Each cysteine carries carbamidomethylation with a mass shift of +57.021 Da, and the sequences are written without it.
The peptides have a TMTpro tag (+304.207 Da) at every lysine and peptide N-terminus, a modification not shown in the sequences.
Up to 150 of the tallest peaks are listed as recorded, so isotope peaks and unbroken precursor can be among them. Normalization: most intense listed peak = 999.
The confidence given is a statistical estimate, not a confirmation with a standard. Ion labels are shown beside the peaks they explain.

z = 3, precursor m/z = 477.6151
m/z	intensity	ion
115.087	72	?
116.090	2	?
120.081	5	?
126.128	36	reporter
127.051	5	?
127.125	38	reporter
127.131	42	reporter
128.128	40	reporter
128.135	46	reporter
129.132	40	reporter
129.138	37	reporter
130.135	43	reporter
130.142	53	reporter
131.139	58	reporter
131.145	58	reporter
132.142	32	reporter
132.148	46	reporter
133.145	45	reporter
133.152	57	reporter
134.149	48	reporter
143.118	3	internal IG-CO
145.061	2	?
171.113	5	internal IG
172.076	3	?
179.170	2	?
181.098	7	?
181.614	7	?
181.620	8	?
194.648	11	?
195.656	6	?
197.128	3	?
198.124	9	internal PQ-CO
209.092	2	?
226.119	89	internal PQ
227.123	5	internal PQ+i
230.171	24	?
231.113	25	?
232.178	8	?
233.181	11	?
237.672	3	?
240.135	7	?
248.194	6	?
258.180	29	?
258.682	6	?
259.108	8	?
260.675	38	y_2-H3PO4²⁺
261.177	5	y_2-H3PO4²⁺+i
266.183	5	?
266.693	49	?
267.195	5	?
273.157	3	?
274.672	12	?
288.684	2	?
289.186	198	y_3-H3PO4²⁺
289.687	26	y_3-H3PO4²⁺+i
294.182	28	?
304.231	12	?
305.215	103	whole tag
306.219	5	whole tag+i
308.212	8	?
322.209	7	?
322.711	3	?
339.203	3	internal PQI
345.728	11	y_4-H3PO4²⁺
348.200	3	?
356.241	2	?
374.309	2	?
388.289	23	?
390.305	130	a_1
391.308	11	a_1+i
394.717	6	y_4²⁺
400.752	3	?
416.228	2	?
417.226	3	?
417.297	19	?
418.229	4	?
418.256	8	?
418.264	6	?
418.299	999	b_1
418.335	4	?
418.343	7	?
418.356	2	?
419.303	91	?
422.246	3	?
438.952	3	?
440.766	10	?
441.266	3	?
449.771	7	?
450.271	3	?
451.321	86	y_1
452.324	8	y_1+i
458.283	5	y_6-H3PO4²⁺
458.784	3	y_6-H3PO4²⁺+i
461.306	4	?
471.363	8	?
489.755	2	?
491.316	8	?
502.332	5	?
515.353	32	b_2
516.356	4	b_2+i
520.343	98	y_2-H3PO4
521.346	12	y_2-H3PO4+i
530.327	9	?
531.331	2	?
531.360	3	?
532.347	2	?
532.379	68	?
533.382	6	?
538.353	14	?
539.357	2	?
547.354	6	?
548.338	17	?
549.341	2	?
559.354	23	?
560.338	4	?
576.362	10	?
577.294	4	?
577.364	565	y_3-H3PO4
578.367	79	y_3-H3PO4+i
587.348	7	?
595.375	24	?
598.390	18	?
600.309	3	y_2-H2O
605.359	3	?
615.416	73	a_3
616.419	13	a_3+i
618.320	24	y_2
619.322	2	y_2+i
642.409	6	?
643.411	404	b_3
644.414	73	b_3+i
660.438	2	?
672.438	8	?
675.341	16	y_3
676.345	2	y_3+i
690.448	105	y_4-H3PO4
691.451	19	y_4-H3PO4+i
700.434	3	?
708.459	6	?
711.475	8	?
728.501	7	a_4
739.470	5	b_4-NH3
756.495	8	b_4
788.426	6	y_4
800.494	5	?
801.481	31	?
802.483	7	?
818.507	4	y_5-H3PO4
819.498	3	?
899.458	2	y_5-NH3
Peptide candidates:
1. LPQIGS[Phospho]K, secure, 99%
Modified residues: phosphorylation on S6
Monoisotopic mass: 1429.8191 Da
Mass error: +3.0 ppm
Intensity explained: 81%
Bonds covered: 6 of 6
Protein match: Ubiquitin carboxyl-terminal hydrolase 32 (Usp32, F8VPZ3)

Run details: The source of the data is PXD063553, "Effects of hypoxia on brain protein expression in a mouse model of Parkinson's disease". The origin of the sample is Mus musculus. Substantia nigra lysed in urea/SDS EPPS buffer, reduced, alkylated, SP3 cleanup, Lys-C/trypsin digestion, TMTpro labelling and pooling; Fe-NTA phosphopeptide enrichment, flow-through for total proteome with basic reversed-phase fractionation; Orbitrap Fusion Lumos/Eclipse LC-MS/MS. Recorded for this sample: strain: C57BL/6J; material: substantia nigra; extract: phosphopeptide enrichment (Fe-NTA); method: TMTpro multiplex, Orbitrap LC-MS/MS; mixed conditions: alpha-synuclein monomer or preformed fibril injection, normoxia (21% oxygen) or hypoxia (11% oxygen). Protease for the digest: trypsin. Tandem mass spectra were obtained by HCD.